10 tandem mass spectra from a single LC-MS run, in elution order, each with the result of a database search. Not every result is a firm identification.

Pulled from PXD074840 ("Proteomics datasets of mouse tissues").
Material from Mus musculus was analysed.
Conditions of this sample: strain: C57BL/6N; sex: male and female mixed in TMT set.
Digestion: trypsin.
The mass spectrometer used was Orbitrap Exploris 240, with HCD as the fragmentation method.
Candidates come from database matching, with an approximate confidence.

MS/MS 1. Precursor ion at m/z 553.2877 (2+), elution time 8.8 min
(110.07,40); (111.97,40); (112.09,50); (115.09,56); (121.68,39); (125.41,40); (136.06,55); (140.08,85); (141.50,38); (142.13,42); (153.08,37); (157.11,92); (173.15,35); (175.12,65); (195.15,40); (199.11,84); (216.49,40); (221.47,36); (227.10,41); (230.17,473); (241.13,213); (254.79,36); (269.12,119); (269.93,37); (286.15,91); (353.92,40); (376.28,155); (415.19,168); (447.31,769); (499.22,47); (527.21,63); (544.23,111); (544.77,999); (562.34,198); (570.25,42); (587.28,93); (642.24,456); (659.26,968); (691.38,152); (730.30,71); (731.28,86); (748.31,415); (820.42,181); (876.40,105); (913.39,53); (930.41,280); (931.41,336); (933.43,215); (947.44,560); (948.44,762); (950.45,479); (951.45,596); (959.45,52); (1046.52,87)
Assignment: REEEDAK(tmt) (confident, 98%)
Intensity explained: 48%; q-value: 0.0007; Taxon: Mus musculus
Explained peaks:
(110.07,40) "n/a"; (111.97,40) "n/a"; (112.09,50) "imm(R-NH3)"; (115.09,56) "n/a"; (121.68,39) "n/a"; (125.41,40) "n/a"; (136.06,55) "n/a"; (140.08,85) "n/a"; (141.50,38) "n/a"; (142.13,42) "n/a"; (153.08,37) "n/a"; (157.11,92) "n/a"; (173.15,35) "n/a"; (175.12,65) "n/a"; (195.15,40) "n/a"; (199.11,84) "n/a"; (216.49,40) "n/a"; (221.47,36) "n/a"; (227.10,41) "n/a"; (230.17,473) "tag ion"; (241.13,213) "n/a"; (254.79,36) "n/a"; (269.12,119) "b2-NH3"; (269.93,37) "n/a"; (286.15,91) "b2"; (353.92,40) "n/a"; (376.28,155) "y1"; (415.19,168) "b3"; (447.31,769) "y2"; (499.22,47) "n/a"; (527.21,63) "b4-NH3"; (544.23,111) "b4"; (544.77,999) "precursor-NH3++"; (562.34,198) "y3"; (570.25,42) "n/a"; (587.28,93) "n/a"; (642.24,456) "b5-NH3"; (659.26,968) "b5"; (691.38,152) "y4"; (730.30,71) "b6"; (731.28,86) "n/a"; (748.31,415) "n/a"; (820.42,181) "y5"; (876.40,105) "n/a"; (913.39,53) "n/a"; (930.41,280) "n/a"; (931.41,336) "n/a"; (933.43,215) "n/a"; (947.44,560) "n/a"; (948.44,762) "n/a"; (950.45,479) "n/a"; (951.45,596) "n/a"; (959.45,52) "n/a"; (1046.52,87) "n/a"

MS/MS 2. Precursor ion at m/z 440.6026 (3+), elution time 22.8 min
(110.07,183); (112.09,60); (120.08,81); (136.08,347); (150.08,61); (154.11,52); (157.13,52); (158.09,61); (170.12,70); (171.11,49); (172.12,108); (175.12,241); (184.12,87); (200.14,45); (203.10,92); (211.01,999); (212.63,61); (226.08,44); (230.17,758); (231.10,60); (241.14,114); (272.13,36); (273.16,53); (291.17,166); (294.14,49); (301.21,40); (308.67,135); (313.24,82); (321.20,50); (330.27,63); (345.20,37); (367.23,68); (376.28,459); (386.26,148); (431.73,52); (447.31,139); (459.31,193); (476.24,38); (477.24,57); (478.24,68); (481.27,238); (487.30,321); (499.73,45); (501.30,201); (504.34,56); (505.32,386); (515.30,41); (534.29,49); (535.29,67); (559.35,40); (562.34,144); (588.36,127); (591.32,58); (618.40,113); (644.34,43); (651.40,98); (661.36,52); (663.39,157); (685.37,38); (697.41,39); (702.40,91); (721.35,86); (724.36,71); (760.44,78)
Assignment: TK(tmt)ENLEK(tmt) (confident, 98%)
Intensity explained: 30%; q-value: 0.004; Taxon: Mus musculus
Explained peaks:
(110.07,183) "n/a"; (112.09,60) "n/a"; (120.08,81) "n/a"; (136.08,347) "n/a"; (150.08,61) "n/a"; (154.11,52) "n/a"; (157.13,52) "n/a"; (158.09,61) "n/a"; (170.12,70) "n/a"; (171.11,49) "n/a"; (172.12,108) "n/a"; (175.12,241) "n/a"; (184.12,87) "n/a"; (200.14,45) "n/a"; (203.10,92) "n/a"; (211.01,999) "n/a"; (212.63,61) "n/a"; (226.08,44) "n/a"; (230.17,758) "tag ion"; (231.10,60) "n/a"; (241.14,114) "n/a"; (272.13,36) "n/a"; (273.16,53) "n/a"; (291.17,166) "n/a"; (294.14,49) "n/a"; (301.21,40) "n/a"; (308.67,135) "n/a"; (313.24,82) "n/a"; (321.20,50) "n/a"; (330.27,63) "n/a"; (345.20,37) "n/a"; (367.23,68) "n/a"; (376.28,459) "y1"; (386.26,148) "n/a"; (431.73,52) "n/a"; (447.31,139) "n/a"; (459.31,193) "b2"; (476.24,38) "n/a"; (477.24,57) "n/a"; (478.24,68) "n/a"; (481.27,238) "n/a"; (487.30,321) "y2-H2O"; (499.73,45) "n/a"; (501.30,201) "n/a"; (504.34,56) "n/a"; (505.32,386) "y2"; (515.30,41) "n/a"; (534.29,49) "n/a"; (535.29,67) "n/a"; (559.35,40) "n/a"; (562.34,144) "n/a"; (588.36,127) "b3"; (591.32,58) "n/a"; (618.40,113) "y3"; (644.34,43) "n/a"; (651.40,98) "n/a"; (661.36,52) "n/a"; (663.39,157) "n/a"; (685.37,38) "b4-NH3"; (697.41,39) "n/a"; (702.40,91) "b4"; (721.35,86) "n/a"; (724.36,71) "n/a"; (760.44,78) "n/a"

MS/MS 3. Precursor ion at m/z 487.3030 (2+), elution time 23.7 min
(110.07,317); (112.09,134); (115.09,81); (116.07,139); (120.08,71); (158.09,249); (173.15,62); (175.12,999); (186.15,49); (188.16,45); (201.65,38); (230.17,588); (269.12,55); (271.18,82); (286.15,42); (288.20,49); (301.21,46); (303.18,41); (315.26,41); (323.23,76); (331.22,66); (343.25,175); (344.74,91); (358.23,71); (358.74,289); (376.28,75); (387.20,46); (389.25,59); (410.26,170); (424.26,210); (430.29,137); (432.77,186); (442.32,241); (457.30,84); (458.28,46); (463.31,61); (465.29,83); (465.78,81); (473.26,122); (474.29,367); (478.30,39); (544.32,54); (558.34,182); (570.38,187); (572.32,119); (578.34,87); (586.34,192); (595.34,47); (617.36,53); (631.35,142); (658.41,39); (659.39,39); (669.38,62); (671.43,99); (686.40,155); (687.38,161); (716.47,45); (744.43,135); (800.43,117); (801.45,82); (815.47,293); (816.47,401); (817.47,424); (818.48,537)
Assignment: (tmt)-IGSAIQR (unlikely, 30%)
Explained peaks:
(110.07,317) "n/a"; (112.09,134) "imm(R-NH3)"; (115.09,81) "n/a"; (116.07,139) "n/a"; (120.08,71) "n/a"; (158.09,249) "y1-NH3"; (173.15,62) "n/a"; (175.12,999) "y1"; (186.15,49) "n/a"; (188.16,45) "n/a"; (201.65,38) "n/a"; (230.17,588) "tag ion"; (269.12,55) "n/a"; (271.18,82) "n/a"; (286.15,42) "y2-NH3"; (288.20,49) "n/a"; (301.21,46) "n/a"; (303.18,41) "y2"; (315.26,41) "a1"; (323.23,76) "n/a"; (331.22,66) "n/a"; (343.25,175) "b1"; (344.74,91) "n/a"; (358.23,71) "n/a"; (358.74,289) "n/a"; (376.28,75) "n/a"; (387.20,46) "n/a"; (389.25,59) "n/a"; (410.26,170) "n/a"; (424.26,210) "n/a"; (430.29,137) "n/a"; (432.77,186) "n/a"; (442.32,241) "n/a"; (457.30,84) "n/a"; (458.28,46) "n/a"; (463.31,61) "n/a"; (465.29,83) "n/a"; (465.78,81) "n/a"; (473.26,122) "n/a"; (474.29,367) "n/a"; (478.30,39) "precursor-H2O++"; (544.32,54) "n/a"; (558.34,182) "b4"; (570.38,187) "n/a"; (572.32,119) "n/a"; (578.34,87) "n/a"; (586.34,192) "n/a"; (595.34,47) "n/a"; (617.36,53) "n/a"; (631.35,142) "y6"; (658.41,39) "n/a"; (659.39,39) "n/a"; (669.38,62) "n/a"; (671.43,99) "b5"; (686.40,155) "n/a"; (687.38,161) "n/a"; (716.47,45) "n/a"; (744.43,135) "n/a"; (800.43,117) "n/a"; (801.45,82) "n/a"; (815.47,293) "n/a"; (816.47,401) "n/a"; (817.47,424) "n/a"; (818.48,537) "n/a"

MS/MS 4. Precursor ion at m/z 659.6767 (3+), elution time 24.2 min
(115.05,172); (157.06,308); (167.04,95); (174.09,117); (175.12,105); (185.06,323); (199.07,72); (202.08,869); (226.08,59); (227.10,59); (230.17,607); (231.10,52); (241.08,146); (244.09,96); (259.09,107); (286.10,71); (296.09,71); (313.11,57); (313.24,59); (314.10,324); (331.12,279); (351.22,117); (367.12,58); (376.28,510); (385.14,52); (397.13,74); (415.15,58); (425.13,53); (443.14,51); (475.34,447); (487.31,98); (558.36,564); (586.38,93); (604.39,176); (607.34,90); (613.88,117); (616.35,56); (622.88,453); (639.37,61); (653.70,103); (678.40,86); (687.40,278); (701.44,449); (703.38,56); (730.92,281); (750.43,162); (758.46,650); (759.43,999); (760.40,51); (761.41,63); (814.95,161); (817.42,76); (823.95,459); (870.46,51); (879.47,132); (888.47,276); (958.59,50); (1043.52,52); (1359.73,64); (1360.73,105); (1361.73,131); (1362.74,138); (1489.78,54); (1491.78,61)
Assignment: SNEEGSEEK(tmt)GPEVK(tmt) (confident, 99%)
Intensity explained: 80%; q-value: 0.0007; Taxon: Mus musculus
Explained peaks:
(115.05,172) "n/a"; (157.06,308) "n/a"; (167.04,95) "n/a"; (174.09,117) "a2"; (175.12,105) "n/a"; (185.06,323) "b2-NH3"; (199.07,72) "n/a"; (202.08,869) "b2"; (226.08,59) "int. NE-H2O"; (227.10,59) "int. PE"; (230.17,607) "tag ion"; (231.10,52) "int. EE-CO"; (241.08,146) "int. EE-H2O"; (244.09,96) "int. NE"; (259.09,107) "int. EE"; (286.10,71) "n/a"; (296.09,71) "n/a"; (313.11,57) "b3-H2O"; (313.24,59) "n/a"; (314.10,324) "b3-NH3"; (331.12,279) "b3"; (351.22,117) "y4++"; (367.12,58) "n/a"; (376.28,510) "y1"; (385.14,52) "n/a"; (397.13,74) "n/a"; (415.15,58) "n/a"; (425.13,53) "n/a"; (443.14,51) "b4-NH3"; (475.34,447) "y2"; (487.31,98) "int. EK(tmt)"; (558.36,564) "y6++"; (586.38,93) "y3-H2O"; (604.39,176) "y3"; (607.34,90) "n/a"; (613.88,117) "y7-H2O++"; (616.35,56) "int. EEK(tmt)"; (622.88,453) "y7++"; (639.37,61) "n/a"; (653.70,103) "n/a"; (678.40,86) "y8-H2O++"; (687.40,278) "y8++"; (701.44,449) "y4"; (703.38,56) "int. SEEK(tmt)"; (730.92,281) "y9++"; (750.43,162) "y10-H2O++"; (758.46,650) "y5"; (759.43,999) "y10++"; (760.40,51) "n/a"; (761.41,63) "n/a"; (814.95,161) "y11-H2O++"; (817.42,76) "n/a"; (823.95,459) "y11++"; (870.46,51) "n/a"; (879.47,132) "y12-H2O++"; (888.47,276) "y12++"; (958.59,50) "n/a"; (1043.52,52) "n/a"; (1359.73,64) "n/a"; (1360.73,105) "n/a"; (1361.73,131) "n/a"; (1362.74,138) "n/a"; (1489.78,54) "n/a"; (1491.78,61) "n/a"

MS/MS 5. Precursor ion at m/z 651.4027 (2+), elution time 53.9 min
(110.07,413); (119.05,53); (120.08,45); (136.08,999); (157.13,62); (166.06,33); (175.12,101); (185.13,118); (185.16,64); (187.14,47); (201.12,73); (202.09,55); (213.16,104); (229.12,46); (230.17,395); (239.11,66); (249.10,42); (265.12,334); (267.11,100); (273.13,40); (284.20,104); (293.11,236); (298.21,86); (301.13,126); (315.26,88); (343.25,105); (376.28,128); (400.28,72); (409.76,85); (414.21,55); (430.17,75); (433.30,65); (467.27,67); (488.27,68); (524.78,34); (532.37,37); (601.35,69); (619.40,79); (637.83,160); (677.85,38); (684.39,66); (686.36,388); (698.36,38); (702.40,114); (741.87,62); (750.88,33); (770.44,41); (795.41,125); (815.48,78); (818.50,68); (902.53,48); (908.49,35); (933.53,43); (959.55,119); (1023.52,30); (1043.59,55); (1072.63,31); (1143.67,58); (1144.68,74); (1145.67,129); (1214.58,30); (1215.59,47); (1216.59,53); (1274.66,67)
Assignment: (tmt)-LGPWSVGK(tmt) (likely, 80%)
Explained peaks:
(110.07,413) "n/a"; (119.05,53) "n/a"; (120.08,45) "n/a"; (136.08,999) "n/a"; (157.13,62) "n/a"; (166.06,33) "n/a"; (175.12,101) "n/a"; (185.13,118) "n/a"; (185.16,64) "n/a"; (187.14,47) "n/a"; (201.12,73) "n/a"; (202.09,55) "n/a"; (213.16,104) "n/a"; (229.12,46) "n/a"; (230.17,395) "tag ion"; (239.11,66) "n/a"; (249.10,42) "n/a"; (265.12,334) "n/a"; (267.11,100) "n/a"; (273.13,40) "n/a"; (284.20,104) "n/a"; (293.11,236) "n/a"; (298.21,86) "n/a"; (301.13,126) "n/a"; (315.26,88) "a1"; (343.25,105) "b1"; (376.28,128) "y1"; (400.28,72) "b2"; (409.76,85) "n/a"; (414.21,55) "n/a"; (430.17,75) "n/a"; (433.30,65) "y2"; (467.27,67) "n/a"; (488.27,68) "n/a"; (524.78,34) "n/a"; (532.37,37) "y3"; (601.35,69) "n/a"; (619.40,79) "y4"; (637.83,160) "n/a"; (677.85,38) "n/a"; (684.39,66) "n/a"; (686.36,388) "n/a"; (698.36,38) "n/a"; (702.40,114) "n/a"; (741.87,62) "n/a"; (750.88,33) "n/a"; (770.44,41) "b5"; (795.41,125) "n/a"; (815.48,78) "n/a"; (818.50,68) "n/a"; (902.53,48) "y6"; (908.49,35) "n/a"; (933.53,43) "n/a"; (959.55,119) "y7"; (1023.52,30) "n/a"; (1043.59,55) "n/a"; (1072.63,31) "n/a"; (1143.67,58) "n/a"; (1144.68,74) "n/a"; (1145.67,129) "n/a"; (1214.58,30) "n/a"; (1215.59,47) "n/a"; (1216.59,53) "n/a"; (1274.66,67) "n/a"

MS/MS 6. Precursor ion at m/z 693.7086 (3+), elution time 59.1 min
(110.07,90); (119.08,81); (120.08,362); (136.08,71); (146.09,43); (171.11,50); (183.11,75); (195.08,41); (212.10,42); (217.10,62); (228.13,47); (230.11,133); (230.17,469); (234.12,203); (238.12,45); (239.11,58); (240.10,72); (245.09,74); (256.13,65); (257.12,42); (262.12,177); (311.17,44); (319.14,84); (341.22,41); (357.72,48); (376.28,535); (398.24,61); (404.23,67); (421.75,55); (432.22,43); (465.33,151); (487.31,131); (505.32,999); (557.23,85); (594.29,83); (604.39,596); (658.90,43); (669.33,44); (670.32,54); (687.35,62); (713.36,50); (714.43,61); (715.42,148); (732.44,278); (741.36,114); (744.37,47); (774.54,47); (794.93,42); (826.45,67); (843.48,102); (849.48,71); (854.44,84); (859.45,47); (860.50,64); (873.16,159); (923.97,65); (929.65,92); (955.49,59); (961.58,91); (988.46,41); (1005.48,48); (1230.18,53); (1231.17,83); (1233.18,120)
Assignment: NFGPTGIGFGGLTQQVEK(tmt) (confident, 99%)
Intensity explained: 69%; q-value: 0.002; Taxon: Mus musculus
Explained peaks:
(110.07,90) "n/a"; (119.08,81) "n/a"; (120.08,362) "imm(F)"; (136.08,71) "n/a"; (146.09,43) "n/a"; (171.11,50) "int. GI"; (183.11,75) "n/a"; (195.08,41) "n/a"; (212.10,42) "int. TQ-H2O"; (217.10,62) "n/a"; (228.13,47) "int. QV"; (230.11,133) "int. TQ"; (230.17,469) "tag ion"; (234.12,203) "a2"; (238.12,45) "int. GPT-H2O"; (239.11,58) "n/a"; (240.10,72) "n/a"; (245.09,74) "b2-NH3"; (256.13,65) "int. GPT"; (257.12,42) "int. QQ"; (262.12,177) "b2"; (311.17,44) "n/a"; (319.14,84) "b3"; (341.22,41) "n/a"; (357.72,48) "y4-H2O++"; (376.28,535) "y1"; (398.24,61) "n/a"; (404.23,67) "n/a"; (421.75,55) "y5-H2O++"; (432.22,43) "n/a"; (465.33,151) "n/a"; (487.31,131) "y2-H2O"; (505.32,999) "y2"; (557.23,85) "b6-NH3"; (594.29,83) "n/a"; (604.39,596) "y3"; (658.90,43) "n/a"; (669.33,44) "b7-H2O"; (670.32,54) "b7-NH3"; (687.35,62) "b7"; (713.36,50) "n/a"; (714.43,61) "y4-H2O"; (715.42,148) "y4-NH3"; (732.44,278) "y4"; (741.36,114) "n/a"; (744.37,47) "b8"; (774.54,47) "n/a"; (794.93,42) "n/a"; (826.45,67) "n/a"; (843.48,102) "y5-NH3"; (849.48,71) "n/a"; (854.44,84) "n/a"; (859.45,47) "n/a"; (860.50,64) "y5"; (873.16,159) "n/a"; (923.97,65) "n/a"; (929.65,92) "n/a"; (955.49,59) "n/a"; (961.58,91) "n/a"; (988.46,41) "b11-NH3"; (1005.48,48) "b11"; (1230.18,53) "n/a"; (1231.17,83) "n/a"; (1233.18,120) "n/a"

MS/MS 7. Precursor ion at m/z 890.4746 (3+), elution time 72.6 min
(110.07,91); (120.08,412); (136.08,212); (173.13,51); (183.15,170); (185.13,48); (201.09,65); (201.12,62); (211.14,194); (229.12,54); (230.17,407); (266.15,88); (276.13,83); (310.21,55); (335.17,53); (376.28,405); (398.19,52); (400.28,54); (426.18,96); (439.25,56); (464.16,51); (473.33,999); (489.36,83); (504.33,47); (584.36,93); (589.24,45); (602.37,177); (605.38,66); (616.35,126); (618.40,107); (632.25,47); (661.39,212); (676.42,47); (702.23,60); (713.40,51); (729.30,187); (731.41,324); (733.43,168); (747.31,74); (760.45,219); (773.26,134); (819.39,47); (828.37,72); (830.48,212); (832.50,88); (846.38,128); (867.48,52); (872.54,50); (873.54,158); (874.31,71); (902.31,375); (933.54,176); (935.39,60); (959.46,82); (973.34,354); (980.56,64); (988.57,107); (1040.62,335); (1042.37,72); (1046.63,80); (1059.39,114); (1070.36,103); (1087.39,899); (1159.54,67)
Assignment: (tmt)-AVFNVLDQN(deam)GDGYITVDELK(tmt) (probable, 90%)
Intensity explained: 30%; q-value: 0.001; Taxon: Mus musculus
Explained peaks:
(110.07,91) "n/a"; (120.08,412) "imm(F)"; (136.08,212) "imm(Y)"; (173.13,51) "n/a"; (183.15,170) "n/a"; (185.13,48) "n/a"; (201.09,65) "n/a"; (201.12,62) "n/a"; (211.14,194) "n/a"; (229.12,54) "n/a"; (230.17,407) "tag ion"; (266.15,88) "n/a"; (276.13,83) "n/a"; (310.21,55) "n/a"; (335.17,53) "n/a"; (376.28,405) "y1"; (398.19,52) "n/a"; (400.28,54) "b2"; (426.18,96) "n/a"; (439.25,56) "n/a"; (464.16,51) "n/a"; (473.33,999) "n/a"; (489.36,83) "y2"; (504.33,47) "n/a"; (584.36,93) "n/a"; (589.24,45) "n/a"; (602.37,177) "n/a"; (605.38,66) "n/a"; (616.35,126) "n/a"; (618.40,107) "y3"; (632.25,47) "n/a"; (661.39,212) "b4"; (676.42,47) "n/a"; (702.23,60) "n/a"; (713.40,51) "n/a"; (729.30,187) "n/a"; (731.41,324) "n/a"; (733.43,168) "y4"; (747.31,74) "n/a"; (760.45,219) "b5"; (773.26,134) "n/a"; (819.39,47) "n/a"; (828.37,72) "n/a"; (830.48,212) "n/a"; (832.50,88) "y5"; (846.38,128) "n/a"; (867.48,52) "n/a"; (872.54,50) "n/a"; (873.54,158) "b6"; (874.31,71) "n/a"; (902.31,375) "n/a"; (933.54,176) "y6"; (935.39,60) "n/a"; (959.46,82) "n/a"; (973.34,354) "n/a"; (980.56,64) "n/a"; (988.57,107) "b7"; (1040.62,335) "n/a"; (1042.37,72) "n/a"; (1046.63,80) "y7"; (1059.39,114) "n/a"; (1070.36,103) "n/a"; (1087.39,899) "n/a"; (1159.54,67) "n/a"

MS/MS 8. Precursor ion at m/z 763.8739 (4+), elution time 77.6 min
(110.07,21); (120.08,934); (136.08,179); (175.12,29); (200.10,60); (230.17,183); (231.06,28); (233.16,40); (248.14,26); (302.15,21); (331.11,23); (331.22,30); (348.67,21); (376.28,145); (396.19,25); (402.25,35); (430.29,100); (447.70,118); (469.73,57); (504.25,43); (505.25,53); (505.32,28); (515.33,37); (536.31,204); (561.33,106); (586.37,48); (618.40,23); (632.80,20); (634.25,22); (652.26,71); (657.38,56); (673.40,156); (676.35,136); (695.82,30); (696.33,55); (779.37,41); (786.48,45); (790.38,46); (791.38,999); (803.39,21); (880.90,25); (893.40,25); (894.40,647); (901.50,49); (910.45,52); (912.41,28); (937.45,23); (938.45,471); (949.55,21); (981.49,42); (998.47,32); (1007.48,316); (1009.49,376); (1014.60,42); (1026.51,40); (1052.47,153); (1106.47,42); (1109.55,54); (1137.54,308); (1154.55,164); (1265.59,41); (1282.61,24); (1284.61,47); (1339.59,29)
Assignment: unknown

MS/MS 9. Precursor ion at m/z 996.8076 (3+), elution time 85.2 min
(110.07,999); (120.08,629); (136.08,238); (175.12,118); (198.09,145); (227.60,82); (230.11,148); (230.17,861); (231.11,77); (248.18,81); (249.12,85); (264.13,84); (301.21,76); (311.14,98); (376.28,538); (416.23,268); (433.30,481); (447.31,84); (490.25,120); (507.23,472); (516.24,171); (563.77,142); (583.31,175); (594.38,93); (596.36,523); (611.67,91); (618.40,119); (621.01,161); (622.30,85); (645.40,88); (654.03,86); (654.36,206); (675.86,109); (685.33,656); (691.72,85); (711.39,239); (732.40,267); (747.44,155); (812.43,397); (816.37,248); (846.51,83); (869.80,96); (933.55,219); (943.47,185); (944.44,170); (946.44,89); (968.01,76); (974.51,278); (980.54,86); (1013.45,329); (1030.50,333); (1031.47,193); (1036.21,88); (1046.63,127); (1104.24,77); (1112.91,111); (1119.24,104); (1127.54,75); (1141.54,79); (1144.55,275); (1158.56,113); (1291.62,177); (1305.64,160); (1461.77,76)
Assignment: (tmt)-ADGPDMQSLFTQYFQSMTDYGK(tmt) (confident, 99%)
Intensity explained: 57%; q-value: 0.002; Taxon: Mus musculus
Explained peaks:
(110.07,999) "n/a"; (120.08,629) "imm(F)"; (136.08,238) "imm(Y)"; (175.12,118) "n/a"; (198.09,145) "n/a"; (227.60,82) "n/a"; (230.11,148) "int. TQ"; (230.17,861) "tag ion"; (231.11,77) "int. FT-H2O"; (248.18,81) "n/a"; (249.12,85) "int. FT"; (264.13,84) "n/a"; (301.21,76) "b1"; (311.14,98) "int. YF"; (376.28,538) "y1"; (416.23,268) "b2"; (433.30,481) "y2"; (447.31,84) "n/a"; (490.25,120) "n/a"; (507.23,472) "n/a"; (516.24,171) "n/a"; (563.77,142) "n/a"; (583.31,175) "n/a"; (594.38,93) "n/a"; (596.36,523) "y3"; (611.67,91) "n/a"; (618.40,119) "n/a"; (621.01,161) "n/a"; (622.30,85) "n/a"; (645.40,88) "n/a"; (654.03,86) "n/a"; (654.36,206) "n/a"; (675.86,109) "n/a"; (685.33,656) "b5"; (691.72,85) "n/a"; (711.39,239) "y4"; (732.40,267) "n/a"; (747.44,155) "n/a"; (812.43,397) "y5"; (816.37,248) "b6"; (846.51,83) "n/a"; (869.80,96) "n/a"; (933.55,219) "n/a"; (943.47,185) "y6"; (944.44,170) "b7"; (946.44,89) "n/a"; (968.01,76) "n/a"; (974.51,278) "n/a"; (980.54,86) "n/a"; (1013.45,329) "b8-H2O"; (1030.50,333) "y7"; (1031.47,193) "b8"; (1036.21,88) "n/a"; (1046.63,127) "n/a"; (1104.24,77) "n/a"; (1112.91,111) "n/a"; (1119.24,104) "n/a"; (1127.54,75) "n/a"; (1141.54,79) "y8-NH3"; (1144.55,275) "b9"; (1158.56,113) "y8"; (1291.62,177) "b10"; (1305.64,160) "y9"; (1461.77,76) "n/a"

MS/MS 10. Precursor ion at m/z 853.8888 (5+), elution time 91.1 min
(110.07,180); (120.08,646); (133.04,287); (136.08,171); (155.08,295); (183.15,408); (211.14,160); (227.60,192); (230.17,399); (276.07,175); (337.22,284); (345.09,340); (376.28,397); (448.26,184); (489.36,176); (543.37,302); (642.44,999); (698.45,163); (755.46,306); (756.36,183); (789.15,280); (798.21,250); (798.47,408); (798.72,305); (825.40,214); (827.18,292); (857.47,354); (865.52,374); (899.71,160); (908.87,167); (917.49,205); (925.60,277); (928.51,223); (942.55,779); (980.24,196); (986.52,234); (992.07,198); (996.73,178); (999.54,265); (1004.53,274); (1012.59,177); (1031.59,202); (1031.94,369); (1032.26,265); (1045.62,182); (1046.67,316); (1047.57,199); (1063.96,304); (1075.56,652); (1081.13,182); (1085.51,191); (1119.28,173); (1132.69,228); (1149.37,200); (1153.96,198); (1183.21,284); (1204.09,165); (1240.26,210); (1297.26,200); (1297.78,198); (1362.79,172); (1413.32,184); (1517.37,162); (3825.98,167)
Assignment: (tmt)-LSLVC(cam)DSAPGPITMDLTGDLEALK(tmt)K(tmt)DTFVLK(tmt) selected as M+1 (confident, 99%)
Intensity explained: 57%; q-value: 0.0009; Taxon: Mus musculus
Explained peaks:
(110.07,180) "n/a"; (120.08,646) "imm(F)"; (133.04,287) "imm(C(cam))"; (136.08,171) "n/a"; (155.08,295) "int. PG"; (183.15,408) "int. PI-CO"; (211.14,160) "int. PI"; (227.60,192) "n/a"; (230.17,399) "tag ion"; (276.07,175) "int. C(cam)D"; (337.22,284) "n/a"; (345.09,340) "n/a"; (376.28,397) "y1"; (448.26,184) "n/a"; (489.36,176) "y2"; (543.37,302) "b3"; (642.44,999) "b4"; (698.45,163) "n/a"; (755.46,306) "y14+++"; (756.36,183) "n/a"; (789.15,280) "y15+++"; (798.21,250) "n/a"; (798.47,408) "n/a"; (798.72,305) "n/a"; (825.40,214) "n/a"; (827.18,292) "n/a"; (857.47,354) "n/a"; (865.52,374) "n/a"; (899.71,160) "n/a"; (908.87,167) "y18+++"; (917.49,205) "b6"; (925.60,277) "y10++"; (928.51,223) "n/a"; (942.55,779) "y19+++"; (980.24,196) "y20+++"; (986.52,234) "b7-H2O"; (992.07,198) "n/a"; (996.73,178) "n/a"; (999.54,265) "n/a"; (1004.53,274) "b7"; (1012.59,177) "y21+++"; (1031.59,202) "y22+++"; (1031.94,369) "n/a"; (1032.26,265) "n/a"; (1045.62,182) "n/a"; (1046.67,316) "y12++"; (1047.57,199) "a8"; (1063.96,304) "y23+++"; (1075.56,652) "b8"; (1081.13,182) "n/a"; (1085.51,191) "n/a"; (1119.28,173) "n/a"; (1132.69,228) "y14++"; (1149.37,200) "n/a"; (1153.96,198) "n/a"; (1183.21,284) "y15++"; (1204.09,165) "n/a"; (1240.26,210) "n/a"; (1297.26,200) "y17++"; (1297.78,198) "n/a"; (1362.79,172) "y18++"; (1413.32,184) "y19++"; (1517.37,162) "n/a"; (3825.98,167) "n/a"